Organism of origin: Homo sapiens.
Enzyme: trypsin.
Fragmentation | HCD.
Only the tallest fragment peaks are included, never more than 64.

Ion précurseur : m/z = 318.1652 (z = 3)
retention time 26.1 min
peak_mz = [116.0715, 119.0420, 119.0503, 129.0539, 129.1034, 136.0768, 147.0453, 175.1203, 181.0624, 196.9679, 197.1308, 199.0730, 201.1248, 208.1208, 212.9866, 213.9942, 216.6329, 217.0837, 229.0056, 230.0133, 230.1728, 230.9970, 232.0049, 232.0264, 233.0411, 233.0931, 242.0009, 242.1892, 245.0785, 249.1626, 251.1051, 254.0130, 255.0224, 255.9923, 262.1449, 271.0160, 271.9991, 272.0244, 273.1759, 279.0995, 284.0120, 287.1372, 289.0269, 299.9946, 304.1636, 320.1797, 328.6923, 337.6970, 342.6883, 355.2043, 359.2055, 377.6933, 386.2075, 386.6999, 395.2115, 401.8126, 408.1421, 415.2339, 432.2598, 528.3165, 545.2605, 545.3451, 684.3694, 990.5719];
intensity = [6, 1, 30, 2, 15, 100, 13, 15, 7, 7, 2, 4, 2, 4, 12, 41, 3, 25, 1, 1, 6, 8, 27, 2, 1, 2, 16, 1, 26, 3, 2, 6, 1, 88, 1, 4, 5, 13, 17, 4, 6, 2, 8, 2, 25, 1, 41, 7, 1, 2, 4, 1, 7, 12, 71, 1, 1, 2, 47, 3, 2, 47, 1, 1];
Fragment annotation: 175.1203 (y1+ +R) | 304.1636 (y2+ +E) | 432.2598 (y3+ +K) | 216.6329 (y3++) | 545.3451 (y4+ +L) | 273.1759 (y4++) | 337.6970 (y5++ +E) | 395.2115 (y6++ +D) | 279.0995 (b2+ +YD) | 408.1421 (b3+ +E) | 287.1372 (y2-NH3+) | 415.2339 (y3-NH3+) | 208.1208 (y3-NH3++) | 528.3165 (y4-NH3+) | 328.6923 (y5-H2O++) | 386.2075 (y6-H2O++) | 386.6999 (y6-NH3++) | 251.1051 (a2+) | 217.0837 (int DE-CO) | 242.1892 (int LK) | 245.0785 (int DE) | 136.0768 (imm(Y))
Ranked matches:
1. YDELKER 99%
Formula: C41H65N11O15
Theoretical neutral mass: 951.4662 Da
Mass error: +8.0 ppm
Protein match: Centromere protein U (CENPU, Q71F23)
Position in protein: 341-347